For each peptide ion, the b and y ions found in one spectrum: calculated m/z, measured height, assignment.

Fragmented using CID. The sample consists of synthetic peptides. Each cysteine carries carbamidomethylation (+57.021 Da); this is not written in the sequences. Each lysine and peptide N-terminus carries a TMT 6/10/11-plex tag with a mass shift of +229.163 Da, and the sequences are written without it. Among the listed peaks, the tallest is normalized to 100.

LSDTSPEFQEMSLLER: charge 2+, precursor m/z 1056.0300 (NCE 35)
343.254 10 b1
417.246 3 y3
430.286 12 b2
530.330 5 y4
545.313 100 b3
617.362 7 y5
646.361 19 b4
689.837 5 y11++
733.393 38 b5
748.402 24 y6
830.446 2 b6
877.445 9 y7
959.488 33 b7
1005.503 12 y8
1106.557 16 b8
1152.572 29 y9
1234.615 15 b9
1281.614 4 y10
1363.658 20 b10
1378.667 71 y11
1465.699 25 y12
1494.698 8 b11
1566.747 96 y13
1581.730 6 b12
1681.774 7 y14
1694.814 3 b13
1768.806 25 y15
1807.899 3 b14
1936.941 14 b15

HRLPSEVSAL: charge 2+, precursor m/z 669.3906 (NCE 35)
203.139 1 y2
290.171 1 y3
367.229 6 b1
410.753 5 b5++
475.274 69 b6++
518.282 2 y5
523.330 16 b2
524.809 34 b7++
568.325 99 b8++
603.843 100 b9++
605.314 7 y6
636.414 72 b3
702.367 8 y7
733.467 1 b4
815.451 6 y8
949.542 10 b6
971.552 10 y9
1048.610 10 b7
1135.642 3 b8
1206.679 2 b9

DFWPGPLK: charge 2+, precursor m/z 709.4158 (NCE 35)
345.197 14 b1
376.276 10 y1
463.787 10 y6++
489.360 1 y2
492.266 27 b2
586.413 11 y3
643.434 12 y4
678.345 70 b3
740.487 100 y5
775.398 3 b4
832.419 4 b5
926.566 13 y6
1042.556 4 b7
1073.635 6 y7

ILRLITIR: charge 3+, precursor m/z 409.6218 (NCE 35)
175.119 42 y1
195.129 2 y3++
251.671 3 y4++
288.203 8 y2
306.723 100 b3++
308.213 4 y5++
343.254 19 b1
363.265 9 b4++
386.264 4 y6++
389.251 77 y3
419.807 10 b5++
442.806 12 y7++
456.338 36 b2
470.331 82 b6++
502.335 43 y4
526.873 99 b7++
615.419 45 y5
939.655 6 b6

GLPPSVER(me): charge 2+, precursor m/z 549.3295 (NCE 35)
189.135 28 y1
287.192 32 b1
301.169 3 y5++
318.177 2 y2
349.695 3 y6++
400.276 76 b2
417.246 2 y3
497.328 6 b3
504.278 13 y4
601.330 9 y5
681.413 15 b5
698.383 100 y6
780.482 16 b6
811.467 13 y7
909.524 59 b7

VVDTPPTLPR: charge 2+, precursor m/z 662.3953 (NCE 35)
272.172 2 y2
329.239 14 b1
385.256 1 y3
428.307 8 b2
543.334 100 b3
583.356 2 y5
644.382 16 b4
680.409 15 y6
781.457 91 y7
896.484 10 y8
939.535 3 b7
995.552 17 y9
1052.619 7 b8
1149.672 2 b9

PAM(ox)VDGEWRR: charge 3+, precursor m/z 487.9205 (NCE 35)
175.119 3 y1
259.153 15 y3++
352.185 100 y5++
545.295 3 b3
644.364 6 b4
759.391 18 b5

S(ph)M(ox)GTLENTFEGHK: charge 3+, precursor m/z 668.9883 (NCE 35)
257.171 20 y2++
285.682 27 y3++
350.203 9 y4++
376.276 100 y1
397.169 18 b1
423.737 24 y5++
474.261 23 y6++
513.335 45 y2
531.282 47 y7++
544.204 9 b2
570.356 84 y3
595.804 21 y8++
601.225 38 b3
652.346 48 y9++
699.399 57 y4
702.273 2 b4
702.870 36 y10++
731.380 10 y11++
804.898 30 y12++
815.357 27 b5
846.467 41 y5
944.400 21 b6
947.515 11 y6
1058.443 8 b7
1061.558 8 y7
1159.490 6 b8
1435.601 3 b10
1492.623 4 b11

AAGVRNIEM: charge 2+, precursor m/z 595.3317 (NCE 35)
301.207 9 b1
342.721 17 b5++
372.244 6 b2
399.743 19 b6++
429.266 7 b3
456.285 13 b7++
520.806 100 b8++
528.334 19 b4
662.329 3 y5
684.435 3 b5
761.397 1 y6
818.419 10 y7
889.456 19 y8
911.562 3 b7
1040.605 1 b8